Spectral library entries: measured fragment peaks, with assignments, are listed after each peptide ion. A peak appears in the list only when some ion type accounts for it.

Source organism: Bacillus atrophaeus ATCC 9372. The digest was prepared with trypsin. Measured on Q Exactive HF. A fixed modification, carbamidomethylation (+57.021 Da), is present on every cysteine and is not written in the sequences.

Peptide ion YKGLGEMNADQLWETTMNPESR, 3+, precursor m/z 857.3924
935.424 / 999 "y8"
1064.467 / 831 "y9"
1250.545 / 635 "y10"
834.380 / 529 "y7"
733.326 / 483 "y6"
488.247 / 460 "y4"
602.288 / 448 "y5"
1320.637 / 264 "b12"
262.150 / 221 "y2"
1207.537 / 213 "b11"
1046.452 / 195 "y9-H2O"
1079.468 / 155 "b10"
1303.594 / 122 "b12-NH3"
186.087 / 119 "int. NA"
1232.519 / 117 "y10-H2O"
585.260 / 105 "y5-NH3"
648.324 / 104 "b6"
471.218 / 103 "y4-NH3"
779.379 / 99 "b7"
316.126 / 96 "int. WE"
964.449 / 89 "b9"
315.130 / 84 "int. ADQ"
244.091 / 77 "int. DQ"
893.435 / 77 "b8"
Posterior probability: 99%

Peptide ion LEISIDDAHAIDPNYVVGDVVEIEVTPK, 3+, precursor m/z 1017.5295
1185.635 / 999 "y11"
1284.705 / 890 "y12"
1293.632 / 608 "b12"
243.134 / 480 "b2"
914.522 / 468 "y8"
834.399 / 331 "b15²⁺"
1178.602 / 316 "b11"
345.214 / 296 "y3"
815.452 / 260 "y7"
244.165 / 247 "y2"
1128.610 / 246 "y10"
1383.767 / 240 "y13"
212.103 / 225 "int. PN"
1504.742 / 215 "b14"
375.166 / 205 "int. PNY"
1065.515 / 200 "b10"
753.363 / 195 "b14²⁺ iso1"
215.139 / 189 "a2"
1013.597 / 174 "y9"
573.323 / 165 "y5"
686.409 / 162 "y6"
425.240 / 145 "b4-H2O"
752.863 / 130 "b14²⁺"
1766.832 / 129 "b16"
272.123 / 124 "int. VGD"
443.248 / 123 "b4"
1667.766 / 119 "b15"
371.192 / 112 "int. VVGD"
1295.617 / 107 "b24-NH3²⁺"
Posterior probability: 90%

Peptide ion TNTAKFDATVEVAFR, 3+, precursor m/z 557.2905
621.334 / 999 "y5"
492.292 / 659 "y4"
175.119 / 447 "y1"
393.223 / 439 "y3"
120.081 / 369 "Imm-F"
720.401 / 283 "y6"
201.123 / 274 "int. TV"
216.097 / 260 "b2"
950.444 / 204 "b9"
173.128 / 186 "int. TV-CO"
603.318 / 161 "y5-H2O"
388.180 / 147 "b4"
821.456 / 143 "y7"
932.441 / 140 "b9-H2O"
229.118 / 137 "int. VE"
305.163 / 130 "y2-NH3"
849.404 / 123 "b8"
Posterior probability: 99%